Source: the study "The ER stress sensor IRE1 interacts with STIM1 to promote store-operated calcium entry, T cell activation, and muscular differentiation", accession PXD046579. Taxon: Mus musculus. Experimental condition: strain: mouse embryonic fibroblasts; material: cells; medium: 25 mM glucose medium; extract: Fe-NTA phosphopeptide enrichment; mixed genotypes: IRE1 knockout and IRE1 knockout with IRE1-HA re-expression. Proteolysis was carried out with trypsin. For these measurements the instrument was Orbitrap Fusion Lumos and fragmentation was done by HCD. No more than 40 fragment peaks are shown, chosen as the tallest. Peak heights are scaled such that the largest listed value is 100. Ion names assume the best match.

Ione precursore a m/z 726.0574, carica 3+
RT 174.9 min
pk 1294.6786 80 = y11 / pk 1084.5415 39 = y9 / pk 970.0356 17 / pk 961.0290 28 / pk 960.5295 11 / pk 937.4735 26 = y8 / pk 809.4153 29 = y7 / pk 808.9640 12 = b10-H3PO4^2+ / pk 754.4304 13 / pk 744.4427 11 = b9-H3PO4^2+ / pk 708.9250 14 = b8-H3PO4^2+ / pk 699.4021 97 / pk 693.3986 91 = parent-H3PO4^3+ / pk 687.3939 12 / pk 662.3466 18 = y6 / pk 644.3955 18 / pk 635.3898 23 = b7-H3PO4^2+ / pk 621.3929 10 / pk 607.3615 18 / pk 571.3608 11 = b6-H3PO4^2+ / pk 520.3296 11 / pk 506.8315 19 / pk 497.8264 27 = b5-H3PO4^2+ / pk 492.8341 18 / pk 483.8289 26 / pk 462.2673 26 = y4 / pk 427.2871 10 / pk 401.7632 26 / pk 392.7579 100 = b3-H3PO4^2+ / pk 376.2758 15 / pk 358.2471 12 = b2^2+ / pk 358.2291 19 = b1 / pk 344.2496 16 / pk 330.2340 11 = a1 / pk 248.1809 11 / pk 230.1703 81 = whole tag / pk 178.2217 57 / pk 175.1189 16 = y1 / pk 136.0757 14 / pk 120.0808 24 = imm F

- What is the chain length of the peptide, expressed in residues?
  Length: 14 residues.

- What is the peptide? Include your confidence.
  (tmt)-QK(tmt)S(ph)PLFQFAEISSR
Est. probability: 0.99